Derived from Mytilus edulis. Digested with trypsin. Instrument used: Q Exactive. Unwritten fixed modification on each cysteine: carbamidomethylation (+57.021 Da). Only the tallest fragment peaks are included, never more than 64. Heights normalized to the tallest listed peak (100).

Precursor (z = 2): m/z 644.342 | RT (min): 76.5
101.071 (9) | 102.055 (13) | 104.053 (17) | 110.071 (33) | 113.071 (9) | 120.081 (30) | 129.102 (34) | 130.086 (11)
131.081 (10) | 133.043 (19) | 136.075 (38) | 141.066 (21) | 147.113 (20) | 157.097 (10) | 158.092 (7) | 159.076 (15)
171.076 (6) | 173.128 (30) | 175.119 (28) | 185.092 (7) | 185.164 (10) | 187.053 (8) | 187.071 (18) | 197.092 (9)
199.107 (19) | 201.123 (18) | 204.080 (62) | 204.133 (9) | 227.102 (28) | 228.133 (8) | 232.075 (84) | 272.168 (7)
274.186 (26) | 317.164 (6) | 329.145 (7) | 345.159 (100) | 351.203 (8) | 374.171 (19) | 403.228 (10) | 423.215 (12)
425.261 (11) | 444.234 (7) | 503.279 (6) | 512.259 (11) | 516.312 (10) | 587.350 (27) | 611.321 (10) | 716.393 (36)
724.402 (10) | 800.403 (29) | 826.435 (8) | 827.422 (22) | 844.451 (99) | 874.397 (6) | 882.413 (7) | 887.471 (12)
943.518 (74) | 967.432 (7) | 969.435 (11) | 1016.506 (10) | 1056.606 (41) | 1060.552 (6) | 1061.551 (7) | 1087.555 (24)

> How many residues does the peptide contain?
11 residues in total.

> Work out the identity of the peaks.
  136.075 Y immonium
  110.071 H immonium
  173.128 a2
  175.119 y1
  1087.555 y9
  201.123 b2
  102.055 E immonium
  887.471 y7
  512.259 y4
  724.402 y6
  611.321 y5
  1016.506 y8
  158.092 y1-NH3
  444.234 y7^2+

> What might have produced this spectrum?
SIAEYLVHEAR [90%]

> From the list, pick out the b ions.
b2.